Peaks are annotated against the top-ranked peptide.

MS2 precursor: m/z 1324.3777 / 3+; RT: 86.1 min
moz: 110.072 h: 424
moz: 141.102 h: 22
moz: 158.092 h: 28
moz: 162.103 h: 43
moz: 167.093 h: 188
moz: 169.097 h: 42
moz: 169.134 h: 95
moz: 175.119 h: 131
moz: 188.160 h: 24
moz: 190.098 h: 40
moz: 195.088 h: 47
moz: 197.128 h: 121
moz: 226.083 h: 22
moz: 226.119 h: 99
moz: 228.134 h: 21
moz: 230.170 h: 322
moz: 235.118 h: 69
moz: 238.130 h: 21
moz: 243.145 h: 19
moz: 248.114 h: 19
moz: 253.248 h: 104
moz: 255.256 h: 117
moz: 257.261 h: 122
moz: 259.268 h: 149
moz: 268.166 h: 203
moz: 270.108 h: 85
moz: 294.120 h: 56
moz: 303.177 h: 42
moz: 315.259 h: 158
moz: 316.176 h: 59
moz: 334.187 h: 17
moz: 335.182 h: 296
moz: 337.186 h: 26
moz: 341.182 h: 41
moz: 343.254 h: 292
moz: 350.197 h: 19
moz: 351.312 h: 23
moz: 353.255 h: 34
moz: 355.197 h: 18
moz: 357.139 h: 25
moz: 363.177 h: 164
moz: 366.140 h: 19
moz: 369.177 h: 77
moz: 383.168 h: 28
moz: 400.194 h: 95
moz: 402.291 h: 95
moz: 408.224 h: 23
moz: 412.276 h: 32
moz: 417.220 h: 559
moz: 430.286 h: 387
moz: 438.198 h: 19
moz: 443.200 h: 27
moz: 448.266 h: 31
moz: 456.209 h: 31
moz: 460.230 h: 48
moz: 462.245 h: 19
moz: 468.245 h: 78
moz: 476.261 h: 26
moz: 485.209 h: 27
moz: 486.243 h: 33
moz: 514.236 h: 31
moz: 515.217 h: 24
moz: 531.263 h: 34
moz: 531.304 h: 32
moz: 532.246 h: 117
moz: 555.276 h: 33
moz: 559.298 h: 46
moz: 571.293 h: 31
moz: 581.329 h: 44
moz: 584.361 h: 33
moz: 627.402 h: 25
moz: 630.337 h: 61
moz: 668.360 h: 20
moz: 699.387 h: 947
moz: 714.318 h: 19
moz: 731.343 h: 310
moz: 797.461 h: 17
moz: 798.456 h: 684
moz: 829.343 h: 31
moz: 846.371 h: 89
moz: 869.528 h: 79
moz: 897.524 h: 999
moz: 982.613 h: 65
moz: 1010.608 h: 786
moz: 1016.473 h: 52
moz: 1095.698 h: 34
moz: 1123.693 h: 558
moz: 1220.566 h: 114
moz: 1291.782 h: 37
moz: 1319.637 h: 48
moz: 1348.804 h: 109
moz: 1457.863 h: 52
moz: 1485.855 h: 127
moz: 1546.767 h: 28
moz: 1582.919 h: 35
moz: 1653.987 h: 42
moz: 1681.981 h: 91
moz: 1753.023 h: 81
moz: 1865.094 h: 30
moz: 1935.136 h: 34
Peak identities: imm(H) (110.072), internal PA-CO (141.102), y1-NH3 (158.092), internal GH-CO (167.093), internal PA (169.097), internal PV-CO (169.134), y1 (175.119), internal GH (195.088), internal PV (197.128), internal PAG (226.119), internal NL (228.134), tag ion (230.170), internal HP (235.118), internal PVA (268.166), internal PGD (270.108), y2 (303.177), a1 (315.259), internal HPV (334.187), b1 (343.254), internal SPGD (357.139), internal PAGH (363.177), internal PGDV (369.177), y3-NH3 (400.194), a2 (402.291), b2-H2O (412.276), y3 (417.220), b2 (430.286), internal PAGHP (460.230), internal PGDVV (468.245), y4-NH3 (514.236), y4 (531.263), internal PAGHPV (559.298), internal PGDVVI (581.329), b4 (584.361), b5 (699.387), y6-NH3 (714.318), y6 (731.343), b6 (798.456), y7-NH3 (829.343), y7 (846.371), a7 (869.528), b7 (897.524), a8 (982.613), b8 (1010.608), y9 (1016.473), a9 (1095.698), b9 (1123.693), y11 (1220.566), b11 (1291.782), y12 (1319.637), b12 (1348.804), a13 (1457.863), b13 (1485.855), y14 (1546.767), b14 (1582.919), a15 (1653.987), b15 (1681.981), b16 (1753.023), b18-H2O (1935.136)
Possible sequences:
1. (+229.16)-LSPGDVVIIPAGHPVAISASSNLNLVGFGIN(+0.98)AENNQR | 70%
2. (+229.16)-LSPGDVVIIPAGHPVAISASSNLNLVGFGINAEN(+0.98)NQR | 25%
From protein: Cupin type-1 domain-containing protein (KIW84_065582, A0A9D5ACP5)
Taxon: Pisum sativum

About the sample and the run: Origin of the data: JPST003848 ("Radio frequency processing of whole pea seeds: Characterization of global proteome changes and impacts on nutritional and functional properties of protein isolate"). Organism: Lathyrus oleraceus subsp. oleraceus. Sample conditions: material: seed protein isolate. The proteins were cleaved with trypsin. Data were collected on Q Exactive.